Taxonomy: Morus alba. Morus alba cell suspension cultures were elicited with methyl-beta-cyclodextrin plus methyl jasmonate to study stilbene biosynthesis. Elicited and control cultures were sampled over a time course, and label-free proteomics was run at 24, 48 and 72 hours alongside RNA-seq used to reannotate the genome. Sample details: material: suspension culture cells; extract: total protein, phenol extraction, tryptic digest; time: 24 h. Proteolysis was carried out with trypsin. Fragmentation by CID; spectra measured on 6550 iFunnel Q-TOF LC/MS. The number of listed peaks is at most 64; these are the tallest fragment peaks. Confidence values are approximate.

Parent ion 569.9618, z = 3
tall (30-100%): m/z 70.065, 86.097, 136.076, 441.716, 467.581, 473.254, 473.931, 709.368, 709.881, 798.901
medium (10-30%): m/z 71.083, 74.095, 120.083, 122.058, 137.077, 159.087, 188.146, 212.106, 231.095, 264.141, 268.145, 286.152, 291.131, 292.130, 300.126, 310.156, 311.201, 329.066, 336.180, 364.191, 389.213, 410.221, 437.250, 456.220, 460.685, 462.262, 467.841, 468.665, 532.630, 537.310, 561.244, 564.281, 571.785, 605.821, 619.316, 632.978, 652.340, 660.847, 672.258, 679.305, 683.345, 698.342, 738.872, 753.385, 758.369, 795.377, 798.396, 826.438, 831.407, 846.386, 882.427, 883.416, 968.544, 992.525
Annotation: [(86.097, "immonium L/I"), (709.368, "y13^2+"), (136.076, "immonium Y"), (70.065, "immonium P"), (441.716, "y8^2+"), (882.427, "y8"), (564.281, "p-NH3^3+"), (826.438, "b7"), (291.131, "b2"), (679.305, "internal PSLEHD"), (437.250, "internal PPNK"), (660.847, "y12^2+"), (698.342, "y6"), (456.220, "y4"), (652.340, "y12-NH3^2+"), (992.525, "b9-H2O"), (364.191, "b6^2+")]
Peptide call: [+27.9949]-VYPPNKVPSLEHDGK
Probability correct: 0.25